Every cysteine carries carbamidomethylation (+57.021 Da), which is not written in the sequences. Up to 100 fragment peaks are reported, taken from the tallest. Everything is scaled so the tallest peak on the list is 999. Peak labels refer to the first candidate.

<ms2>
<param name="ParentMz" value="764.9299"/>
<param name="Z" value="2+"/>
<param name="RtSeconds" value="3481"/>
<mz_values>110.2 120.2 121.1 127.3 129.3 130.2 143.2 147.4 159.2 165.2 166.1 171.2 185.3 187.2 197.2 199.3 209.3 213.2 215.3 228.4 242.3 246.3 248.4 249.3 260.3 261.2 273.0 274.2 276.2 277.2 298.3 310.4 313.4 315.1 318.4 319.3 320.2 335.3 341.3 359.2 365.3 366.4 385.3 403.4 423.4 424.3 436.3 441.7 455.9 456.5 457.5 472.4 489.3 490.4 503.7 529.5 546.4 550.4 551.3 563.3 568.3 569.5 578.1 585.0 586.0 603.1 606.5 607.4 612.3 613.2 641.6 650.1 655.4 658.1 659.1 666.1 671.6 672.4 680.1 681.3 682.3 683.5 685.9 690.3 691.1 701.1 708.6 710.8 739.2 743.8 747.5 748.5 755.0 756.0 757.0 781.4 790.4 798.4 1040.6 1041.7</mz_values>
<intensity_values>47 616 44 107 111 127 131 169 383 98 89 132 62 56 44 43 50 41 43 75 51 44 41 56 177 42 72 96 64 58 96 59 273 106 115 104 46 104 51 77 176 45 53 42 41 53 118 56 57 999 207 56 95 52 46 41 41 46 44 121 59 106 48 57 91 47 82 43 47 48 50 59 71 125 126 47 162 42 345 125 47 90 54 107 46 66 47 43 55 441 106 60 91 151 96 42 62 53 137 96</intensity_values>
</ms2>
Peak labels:
imm F: 120.2
y1-H2O: 129.3
y1-NH3: 130.2
a2: 143.2
y1: 147.4
b2: 171.2
y2-H2O: 242.3
y2: 260.3
b3: 318.4
y3: 359.2
y4: 456.5
y4 iso1: 457.5
b4-NH3: 472.4
b4: 489.3
b5-NH3: 529.5
b5: 546.4
y5: 569.5
y11^2: 606.5
y12^2: 680.1
y6: 683.5
parent-H2O^2: 756.0
y10: 1040.6
y10 iso1: 1041.7
Likeliest peptide: AVFK(carb)GGQDNIPVLK 0.90
Chemical formula: C69H113N19O20
Monoisotopic mass: 1527.8409 Da
Share of listed intensity explained: 40%
Bond coverage: 10 of 13

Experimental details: The study covers Homo sapiens and Mus musculus. Proteolysis was carried out with trypsin. Setup: Orbitrap Fusion Lumos, HCD. The fragment scans are low resolution (about ±0.5 m/z).